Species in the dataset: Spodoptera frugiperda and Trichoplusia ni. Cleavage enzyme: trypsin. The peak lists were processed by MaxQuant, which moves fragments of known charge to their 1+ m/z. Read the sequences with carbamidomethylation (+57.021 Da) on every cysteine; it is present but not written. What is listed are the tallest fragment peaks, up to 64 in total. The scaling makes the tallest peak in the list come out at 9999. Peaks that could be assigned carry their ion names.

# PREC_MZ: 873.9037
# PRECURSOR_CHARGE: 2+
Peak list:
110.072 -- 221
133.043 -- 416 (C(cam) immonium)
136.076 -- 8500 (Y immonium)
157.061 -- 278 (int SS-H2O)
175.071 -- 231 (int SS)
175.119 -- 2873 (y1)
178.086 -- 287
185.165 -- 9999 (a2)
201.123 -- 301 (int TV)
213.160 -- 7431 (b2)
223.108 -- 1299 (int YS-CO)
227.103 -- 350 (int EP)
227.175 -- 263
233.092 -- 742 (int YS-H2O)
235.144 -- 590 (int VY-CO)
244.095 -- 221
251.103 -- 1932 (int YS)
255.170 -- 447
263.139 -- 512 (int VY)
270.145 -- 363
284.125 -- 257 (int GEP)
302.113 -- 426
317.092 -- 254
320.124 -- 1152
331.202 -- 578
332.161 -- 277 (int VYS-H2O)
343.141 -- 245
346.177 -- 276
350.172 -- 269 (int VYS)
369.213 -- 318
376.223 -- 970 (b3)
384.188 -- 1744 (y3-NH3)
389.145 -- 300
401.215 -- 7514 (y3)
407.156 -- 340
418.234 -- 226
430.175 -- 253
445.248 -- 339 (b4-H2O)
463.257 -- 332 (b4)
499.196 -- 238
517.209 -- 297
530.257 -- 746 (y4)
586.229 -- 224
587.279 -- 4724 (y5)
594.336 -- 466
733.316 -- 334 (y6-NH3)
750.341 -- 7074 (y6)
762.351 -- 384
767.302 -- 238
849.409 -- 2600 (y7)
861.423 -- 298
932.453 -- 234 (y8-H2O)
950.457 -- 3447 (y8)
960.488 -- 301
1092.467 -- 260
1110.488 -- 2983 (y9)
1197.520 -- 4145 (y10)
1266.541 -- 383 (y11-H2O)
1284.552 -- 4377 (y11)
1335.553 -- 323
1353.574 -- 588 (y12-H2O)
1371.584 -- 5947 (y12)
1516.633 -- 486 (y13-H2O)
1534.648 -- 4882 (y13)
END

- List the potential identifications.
  LVYSSSCTVYGEPER (prob. 0.99)

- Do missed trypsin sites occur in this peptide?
  Zero missed sites.

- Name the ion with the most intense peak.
  That peak, m/z 185.165, is a2: the first 2 residues (LV), charge 1+, minus CO.